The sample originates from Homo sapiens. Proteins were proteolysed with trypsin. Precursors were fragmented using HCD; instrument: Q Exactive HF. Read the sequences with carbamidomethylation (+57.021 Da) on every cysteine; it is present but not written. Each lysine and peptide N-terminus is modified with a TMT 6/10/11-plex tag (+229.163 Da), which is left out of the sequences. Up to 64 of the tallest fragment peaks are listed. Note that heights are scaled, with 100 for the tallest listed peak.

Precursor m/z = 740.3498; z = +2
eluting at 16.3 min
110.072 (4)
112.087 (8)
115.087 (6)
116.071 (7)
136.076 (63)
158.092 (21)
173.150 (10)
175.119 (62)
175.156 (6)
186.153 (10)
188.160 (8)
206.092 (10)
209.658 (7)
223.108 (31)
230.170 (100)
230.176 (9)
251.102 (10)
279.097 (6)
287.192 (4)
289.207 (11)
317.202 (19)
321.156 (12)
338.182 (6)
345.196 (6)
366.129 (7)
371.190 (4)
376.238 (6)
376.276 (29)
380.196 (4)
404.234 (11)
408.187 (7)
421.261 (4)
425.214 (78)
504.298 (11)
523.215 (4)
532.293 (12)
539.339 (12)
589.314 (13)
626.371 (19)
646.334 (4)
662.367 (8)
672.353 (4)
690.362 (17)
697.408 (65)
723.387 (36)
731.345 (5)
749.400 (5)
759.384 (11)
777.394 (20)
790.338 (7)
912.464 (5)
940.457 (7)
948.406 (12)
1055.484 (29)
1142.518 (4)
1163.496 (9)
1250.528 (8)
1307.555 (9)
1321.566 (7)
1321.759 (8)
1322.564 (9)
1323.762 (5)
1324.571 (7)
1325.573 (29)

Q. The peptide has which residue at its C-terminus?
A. R (arginine).

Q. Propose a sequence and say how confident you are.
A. SSQGTSYDSYR
Estimated confidence: almost certain

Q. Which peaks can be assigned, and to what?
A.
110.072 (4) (?)
112.087 (8) (imm(R-NH3))
115.087 (6) (?)
116.071 (7) (?)
136.076 (63) (imm(Y))
158.092 (21) (y1-NH3)
173.150 (10) (?)
175.119 (62) (y1)
175.156 (6) (?)
186.153 (10) (?)
188.160 (8) (?)
206.092 (10) (?)
209.658 (7) (?)
223.108 (31) (int(SY-CO))
230.170 (100) (intact tag)
230.176 (9) (?)
251.102 (10) (int(SY))
279.097 (6) (int(YD))
287.192 (4) (?)
289.207 (11) (a1)
317.202 (19) (b1)
321.156 (12) (y2-NH3)
338.182 (6) (y2)
345.196 (6) (?)
366.129 (7) (int(SYD))
371.190 (4) (?)
376.238 (6) (a2)
376.276 (29) (?)
380.196 (4) (?)
404.234 (11) (b2)
408.187 (7) (y3-NH3)
421.261 (4) (?)
425.214 (78) (y3)
504.298 (11) (a3)
523.215 (4) (y4-NH3)
532.293 (12) (b3)
539.339 (12) (?)
589.314 (13) (b4)
626.371 (19) (?)
646.334 (4) (?)
662.367 (8) (a5)
672.353 (4) (b5-H2O)
690.362 (17) (b5)
697.408 (65) (?)
723.387 (36) (?)
731.345 (5) (p-H2O++)
749.400 (5) (a6)
759.384 (11) (b6-H2O)
777.394 (20) (b6)
790.338 (7) (y6)
912.464 (5) (a7)
940.457 (7) (b7)
948.406 (12) (y8)
1055.484 (29) (b8)
1142.518 (4) (b9)
1163.496 (9) (y10)
1250.528 (8) (?)
1307.555 (9) (?)
1321.566 (7) (?)
1321.759 (8) (?)
1322.564 (9) (?)
1323.762 (5) (?)
1324.571 (7) (?)
1325.573 (29) (?)

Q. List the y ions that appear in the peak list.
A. y1, y2, y3, y6, y8 and y10.